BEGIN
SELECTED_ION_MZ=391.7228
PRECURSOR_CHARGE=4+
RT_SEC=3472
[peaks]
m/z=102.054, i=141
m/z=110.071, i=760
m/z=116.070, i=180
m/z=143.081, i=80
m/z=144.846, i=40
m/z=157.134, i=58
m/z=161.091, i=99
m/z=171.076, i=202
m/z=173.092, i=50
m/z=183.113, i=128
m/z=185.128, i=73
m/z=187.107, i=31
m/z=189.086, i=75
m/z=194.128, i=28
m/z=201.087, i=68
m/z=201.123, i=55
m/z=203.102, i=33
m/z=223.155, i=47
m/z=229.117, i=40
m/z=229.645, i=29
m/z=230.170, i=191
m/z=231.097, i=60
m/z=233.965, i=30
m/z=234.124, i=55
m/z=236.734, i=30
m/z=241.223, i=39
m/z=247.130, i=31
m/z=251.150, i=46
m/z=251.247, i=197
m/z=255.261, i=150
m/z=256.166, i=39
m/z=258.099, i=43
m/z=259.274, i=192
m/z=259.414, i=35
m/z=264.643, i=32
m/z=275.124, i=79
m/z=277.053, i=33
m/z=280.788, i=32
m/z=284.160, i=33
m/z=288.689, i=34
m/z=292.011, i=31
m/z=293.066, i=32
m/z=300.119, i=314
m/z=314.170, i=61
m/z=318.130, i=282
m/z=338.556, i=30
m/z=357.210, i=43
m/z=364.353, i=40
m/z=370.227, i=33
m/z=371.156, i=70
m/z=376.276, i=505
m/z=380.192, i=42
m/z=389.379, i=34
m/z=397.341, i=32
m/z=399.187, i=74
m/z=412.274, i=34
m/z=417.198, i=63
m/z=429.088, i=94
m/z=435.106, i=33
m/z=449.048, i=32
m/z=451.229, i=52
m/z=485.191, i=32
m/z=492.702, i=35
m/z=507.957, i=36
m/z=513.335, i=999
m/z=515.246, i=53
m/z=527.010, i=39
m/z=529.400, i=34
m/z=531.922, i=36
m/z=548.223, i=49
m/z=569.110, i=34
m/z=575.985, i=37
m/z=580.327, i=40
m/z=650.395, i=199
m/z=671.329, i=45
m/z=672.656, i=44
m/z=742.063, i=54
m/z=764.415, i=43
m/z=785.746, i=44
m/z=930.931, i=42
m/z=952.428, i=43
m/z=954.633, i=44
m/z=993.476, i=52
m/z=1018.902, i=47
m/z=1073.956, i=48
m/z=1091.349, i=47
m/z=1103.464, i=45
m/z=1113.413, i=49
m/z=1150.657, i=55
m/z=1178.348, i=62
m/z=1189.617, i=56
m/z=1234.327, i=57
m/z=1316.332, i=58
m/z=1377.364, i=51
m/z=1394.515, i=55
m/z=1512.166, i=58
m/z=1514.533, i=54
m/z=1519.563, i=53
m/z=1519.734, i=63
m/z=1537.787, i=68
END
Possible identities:
- STEVALAEIHHK[TMT6plex] (confidence 0.99)
Intensity explained: 56%; Bond coverage: 6 of 11; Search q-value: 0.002; Protein match: Radial spoke head protein 4A (MGAL_10B056313, A0A8B6FT60); Neutral mass: 1562.862 Da; Order not fixed by the main ion series: S1-T2, A5-I9
Ion assignments: 102.05: imm. E, 110.07: imm. H, 157.13: internal AL-CO, 161.09: a2, 171.08: b2-H2O, 173.09: internal AE-CO, 185.13: internal AL, 189.09: b2, 201.09: internal AE, 201.12: internal EV-CO, 203.10: internal TE-CO, 223.16: internal IH-CO, 229.12: internal EV, 230.17: tag ion, 231.10: internal TE, 247.13: internal HH-CO, 251.15: internal IH, 256.17: internal ALA, 275.12: internal HH, 300.12: b3-H2O, 314.17: internal LAE, 318.13: b3, 376.28: y1, 380.19: internal EIH, 399.19: b4-H2O, 417.20: b4, 451.23: internal AEIH, 513.34: y2, 650.40: y3

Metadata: Material from Mytilus galloprovincialis was analysed. The sample: run type: fraction series; material: gills; mixed conditions: control, solvent control (acetone) and TDCPP 10 µg/L at 7 and 28 days; extract: high pH reversed-phase peptide fraction; fraction: fraction 1. enzyme=trypsin. Data were collected on LTQ Orbitrap Elite.